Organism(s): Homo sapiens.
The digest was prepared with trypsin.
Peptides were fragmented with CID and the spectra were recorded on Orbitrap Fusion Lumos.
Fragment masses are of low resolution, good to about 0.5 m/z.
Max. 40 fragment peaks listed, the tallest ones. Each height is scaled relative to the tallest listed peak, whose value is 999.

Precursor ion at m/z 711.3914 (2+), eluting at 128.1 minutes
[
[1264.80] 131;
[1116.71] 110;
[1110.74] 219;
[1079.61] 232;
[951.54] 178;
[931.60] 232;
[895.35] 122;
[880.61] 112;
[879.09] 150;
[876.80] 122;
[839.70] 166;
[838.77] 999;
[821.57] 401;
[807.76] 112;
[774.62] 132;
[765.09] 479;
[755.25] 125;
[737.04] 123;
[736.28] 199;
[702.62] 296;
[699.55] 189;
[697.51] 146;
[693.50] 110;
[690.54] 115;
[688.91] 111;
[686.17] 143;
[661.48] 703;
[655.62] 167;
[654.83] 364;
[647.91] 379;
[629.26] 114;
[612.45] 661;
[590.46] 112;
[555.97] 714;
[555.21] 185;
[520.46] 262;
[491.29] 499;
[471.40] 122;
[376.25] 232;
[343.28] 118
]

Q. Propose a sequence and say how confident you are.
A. [TMT6plex]-IQALFENAMR 0.99

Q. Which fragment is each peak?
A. {"491.29": "y4+", "880.61": "y7+", "951.54": "y8+", "1079.61": "y9+", "343.28": "b1+", "471.40": "b2+", "931.60": "b6+", "1116.71": "b8+", "702.62": "parent-H2O++"}